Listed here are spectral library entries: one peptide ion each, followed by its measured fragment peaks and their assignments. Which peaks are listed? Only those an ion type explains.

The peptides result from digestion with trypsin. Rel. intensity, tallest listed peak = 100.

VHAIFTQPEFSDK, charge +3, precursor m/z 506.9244
101.071 21 imm(Q)
102.055 7 imm(E)
110.071 24 imm(H)
120.081 72 imm(F)
129.102 68 y1-H2O
130.086 50 y1-NH3
147.113 100 y1
237.134 37 b2
262.140 8 y2
308.171 63 b3
322.187 8 int. HAI
349.171 22 y3
361.671 35 y6(2+)
374.170 9 int. PEF
421.255 41 b4
461.200 5 int. PEFS
496.238 44 y4
568.322 23 b5
576.232 7 int. PEFSD
607.272 8 y5-H2O
625.282 7 y5
651.359 19 b6-H2O
722.332 79 y6
797.425 6 b7
Confidence: 0.99

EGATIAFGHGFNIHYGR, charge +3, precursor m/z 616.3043
110.071 52 imm(H)
120.081 12 imm(F)
169.061 15 b2-H2O
173.092 10 int. AT
175.119 33 y1
187.071 34 b2
187.144 36 int. TI-CO
195.087 18 int. GH
215.138 11 int. TI
240.097 11 b3-H2O
252.109 12 int. GHG
341.145 63 b4-H2O
342.153 17 int. FGH
395.202 31 y3
532.262 39 y4
550.772 44 y9(2+)
551.271 57 y9(2+) M+1
579.281 28 y10(2+)
579.784 33 y10(2+) M+1
644.304 11 y11-NH3(2+)
652.815 17 y11(2+)
653.317 19 y11(2+) M+1
688.335 90 y12(2+)
744.878 20 y13(2+)
745.375 34 y13(2+) M+1
759.389 19 y6
906.453 38 y7
963.477 100 y8
1157.549 16 y10
Confidence: 0.99

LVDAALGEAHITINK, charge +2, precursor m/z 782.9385
110.071 12 imm(H)
129.102 42 y1-H2O
147.113 20 y1
185.165 100 a2
213.160 39 b2
258.109 11 int. DAA
261.156 37 y2
286.139 15 int. VDA
328.187 47 b3
371.193 39 int. DAAL
470.256 13 b5
475.288 17 y4
676.860 42 y13(2+)
725.430 34 y6
982.528 54 y9
1095.613 68 y10
1166.660 17 y11
1352.711 37 y13
Confidence: 0.99

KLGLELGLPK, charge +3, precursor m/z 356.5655
101.108 2 a1
102.055 14 imm(E)
129.102 22 y1-H2O
130.086 6 y1-NH3
141.102 3 b3-H2O(2+)
147.113 17 y1
214.190 9 a2
224.176 2 b2-H2O
225.159 2 b2-NH3
226.154 19 y2-H2O
227.139 2 y2-NH3
242.186 3 b2
244.165 100 y2
264.181 2 y5(2+)
282.181 2 b3-NH3
284.196 2 int. LGL
299.207 7 b3
300.155 4 int. GLE
384.296 9 a4
394.280 2 b4-H2O
395.265 2 b4-NH3
412.291 21 b4
413.239 4 int. LGLE
414.270 38 y4
513.339 10 a5
523.323 6 b5-H2O
527.354 12 y5
541.333 23 b5
638.385 3 y6-H2O
711.438 2 b7
Confidence: 0.99

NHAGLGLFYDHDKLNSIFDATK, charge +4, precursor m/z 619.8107
101.071 24 int. AG-CO
110.071 37 imm(H)
120.081 100 imm(F)
129.066 33 int. AG
129.102 46 y1-H2O
130.086 26 y1-NH3
136.076 61 imm(Y)
143.118 16 int. GL-CO
147.113 47 y1
159.076 4 int. DA-CO
171.113 9 int. GL
173.128 10 int. SI-CO
183.112 7 int. SI-H2O
187.071 4 int. DA
201.123 9 int. SI
228.134 11 int. LN
233.165 7 int. LF-CO
235.082 34 b2-NH3
235.107 12 int. FD-CO
248.160 17 y2
252.109 42 b2
253.093 15 int. DH
261.159 6 int. LF
263.102 6 int. FD
299.171 7 int. AGLG
319.197 20 y3
323.146 15 b3
334.139 7 int. FDA
380.167 10 b4
434.222 14 y4
493.251 9 b5
533.246 8 b6-NH3
550.271 33 b6
556.273 5 y14(3+)
581.291 38 y5
635.361 10 a7
663.357 26 b7
694.377 11 y6
694.860 12 y12(2+)
752.373 7 y13(2+)
781.404 10 y7
810.425 7 b8
825.399 6 y14-NH3(2+)
833.904 10 y14(2+)
834.406 15 y14(2+) M+1
895.447 6 y8
907.433 12 y15(2+)
992.489 9 y17(2+)
1008.530 7 y9
Confidence: 0.99